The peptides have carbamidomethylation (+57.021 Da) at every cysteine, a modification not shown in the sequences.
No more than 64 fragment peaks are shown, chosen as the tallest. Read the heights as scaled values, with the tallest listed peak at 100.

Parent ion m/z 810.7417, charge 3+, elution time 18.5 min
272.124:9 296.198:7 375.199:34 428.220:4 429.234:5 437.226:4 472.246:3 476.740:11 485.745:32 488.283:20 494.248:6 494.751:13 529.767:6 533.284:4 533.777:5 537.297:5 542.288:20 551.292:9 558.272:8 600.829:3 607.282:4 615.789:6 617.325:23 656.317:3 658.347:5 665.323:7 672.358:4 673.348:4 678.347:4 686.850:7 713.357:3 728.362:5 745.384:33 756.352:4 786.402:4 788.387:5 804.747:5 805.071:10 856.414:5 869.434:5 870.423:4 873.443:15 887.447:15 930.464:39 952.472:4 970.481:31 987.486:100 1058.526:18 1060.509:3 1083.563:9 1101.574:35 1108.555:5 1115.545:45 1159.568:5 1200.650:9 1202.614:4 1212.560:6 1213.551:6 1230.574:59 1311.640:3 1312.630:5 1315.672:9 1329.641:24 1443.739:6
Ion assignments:
| m/z | ion |
|---|---|
| 375.199 | y3 +EAR |
| 488.283 | y4 +I |
| 617.325 | y5 +E |
| 745.384 | y6 +Q |
| 873.443 | y7 +Q |
| 437.226 | y7^2+ |
| 930.464 | y8 +G |
| 987.486 | y9 +G |
| 494.248 | y9^2+ |
| 1058.526 | y10 +A |
| 529.767 | y10^2+ |
| 1115.545 | y11 +G |
| 558.272 | y11^2+ |
| 1230.574 | y12 +D |
| 615.789 | y12^2+ |
| 1329.641 | y13 +V |
| 665.323 | y13^2+ |
| 1108.555 | y21^2+ |
| 429.234 | b4 |
| 672.358 | b6 +KD |
| 786.402 | b7 +N |
| 887.447 | b8 +T |
| 494.751 | b9^2+ +T |
| 1101.574 | b10 +I |
| 551.292 | b10^2+ |
| 1200.650 | b11 +V |
| 600.829 | b11^2+ |
| 1315.672 | b12 +D |
| 658.347 | b12^2+ |
| 686.850 | b13^2+ +G |
| 1443.739 | b14 +A |
| 728.362 | y6-NH3 |
| 856.414 | y7-NH3 |
| 428.220 | y7-H2O^2+ |
| 1212.560 | y12-H2O |
| 1213.551 | y12-NH3 |
| 607.282 | y12-NH3^2+ |
| 1311.640 | y13-H2O |
| 656.317 | y13-H2O^2+ |
| 296.198 | b3-H2O |
| 869.434 | b8-H2O |
| 870.423 | b8-NH3 |
| 970.481 | b9-H2O |
| 485.745 | b9-H2O^2+ |
| 1083.563 | b10-H2O |
| 542.288 | b10-H2O^2+ |
| 678.347 | b13-NH3^2+ |
| 713.357 | b14-H2O^2+ |
| 804.747 | p-H2O^3+ |
| 805.071 | p-NH3^3+ |
| 272.124 | internal VDG |
Possible identities:
* ITVDKDNTTIVDGAGGQQEIEAR, probability 0.99
PTMs: none
Elemental formula: C100H168N30O40
Monoisotopic mass: 2429.2034 Da
Precursor mass error: -0.1 ppm
Matched intensity: 92%
Cleavages seen: 17 of 22
Protein's organism: Myxococcus xanthus
Measured neutral mass: 2429.203 Da
Order not shown by the fragments: I1-T2, V3-D4, K5-D6, E21-R23

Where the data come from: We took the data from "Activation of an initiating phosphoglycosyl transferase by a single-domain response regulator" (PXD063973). The sample was prepared from Myxococcus xanthus DK 1622. The sample: strain: DK1622 background; material: cells. Proteins were digested with trypsin. The measurements used Orbitrap Exploris 480 as the mass spectrometer and HCD for fragmentation.